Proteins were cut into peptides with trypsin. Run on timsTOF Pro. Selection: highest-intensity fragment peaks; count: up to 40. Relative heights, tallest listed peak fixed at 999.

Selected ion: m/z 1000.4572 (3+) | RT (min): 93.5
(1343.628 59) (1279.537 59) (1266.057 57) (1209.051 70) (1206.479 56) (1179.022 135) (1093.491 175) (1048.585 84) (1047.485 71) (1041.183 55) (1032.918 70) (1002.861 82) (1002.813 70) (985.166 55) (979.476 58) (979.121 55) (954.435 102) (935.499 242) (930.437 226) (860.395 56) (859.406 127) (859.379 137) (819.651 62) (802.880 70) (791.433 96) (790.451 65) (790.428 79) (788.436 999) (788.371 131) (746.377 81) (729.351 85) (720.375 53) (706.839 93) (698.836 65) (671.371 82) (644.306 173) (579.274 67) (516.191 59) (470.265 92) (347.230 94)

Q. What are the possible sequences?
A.
1) VEQLC(pam)SGAAYC(pam)QFM(ox)DM(ox)LFPGC(pam)ISLK | 0.99

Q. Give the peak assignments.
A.
mz,ion
788.436,y7
935.499,y8
930.437,b9
1093.491,b10
644.306,b5
788.371,b7
859.406,b8
347.230,y3
470.265,b4
729.351,y12(2+)
1048.585,y9
802.880,y13(2+)
979.121,prec-CH4SO(3+)

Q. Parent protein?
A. Microtubule-associated protein RP/EB family member 2 (MAPRE2, Q15555), residues 78 to 102.

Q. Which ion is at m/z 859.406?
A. m/z 859.406 is due to b8, that is, the first 8 residues (VEQLCSGA), charge 1+.

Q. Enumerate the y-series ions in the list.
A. y3, y7, y8, y9, y12 and y13.